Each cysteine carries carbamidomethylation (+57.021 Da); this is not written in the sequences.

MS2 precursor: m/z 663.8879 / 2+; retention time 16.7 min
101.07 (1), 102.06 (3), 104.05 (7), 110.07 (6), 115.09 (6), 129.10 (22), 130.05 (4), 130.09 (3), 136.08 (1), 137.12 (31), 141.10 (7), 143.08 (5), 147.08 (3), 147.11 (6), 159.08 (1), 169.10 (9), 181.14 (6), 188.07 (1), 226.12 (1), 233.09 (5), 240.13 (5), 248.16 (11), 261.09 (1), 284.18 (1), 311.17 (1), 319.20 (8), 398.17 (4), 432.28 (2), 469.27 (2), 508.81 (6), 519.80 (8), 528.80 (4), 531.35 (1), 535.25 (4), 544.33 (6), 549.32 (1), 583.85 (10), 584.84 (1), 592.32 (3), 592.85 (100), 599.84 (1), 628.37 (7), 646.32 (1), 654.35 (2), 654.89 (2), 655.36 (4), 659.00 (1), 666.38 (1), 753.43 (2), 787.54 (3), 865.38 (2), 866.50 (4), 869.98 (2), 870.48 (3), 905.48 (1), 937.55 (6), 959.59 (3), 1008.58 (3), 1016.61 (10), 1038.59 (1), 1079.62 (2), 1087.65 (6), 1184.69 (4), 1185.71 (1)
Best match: AAPAGGDKKVIATK (0.99)
Calculated mass: 1325.7667 Da | Mass error: -4.1 ppm | Share of listed intensity explained: 67% | Backbone bonds with an ion: 11 of 13 | Taxon: Homo sapiens | Observed mass: 1325.761 Da | Order not fixed by the main ion series: G6-D7
What each peak is:
115.09: a2
129.10: y1-H2O
130.09: y1-NH3
141.10: internal AP-CO
143.08: b2
147.11: y1
169.10: internal AP
226.12: internal PAG
240.13: b3
248.16: y2
311.17: b4
319.20: y3
398.17: internal PAGGD
432.28: y4
508.81: y10^2+
531.35: y5
544.33: y11^2+
583.85: y12-H2O^2+
592.85: y12^2+
628.37: y13^2+
654.89: precursor-H2O^2+
787.54: y7
959.59: y9
1008.58: b11
1016.61: y10
1079.62: b12
1087.65: y11
1184.69: y12

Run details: The material is from Homo sapiens. Sample conditions: material: cell lysate; method: SILAC, Q Exactive; silac pair: MCF-10A vs MCF-7. Which fragmentation method? HCD.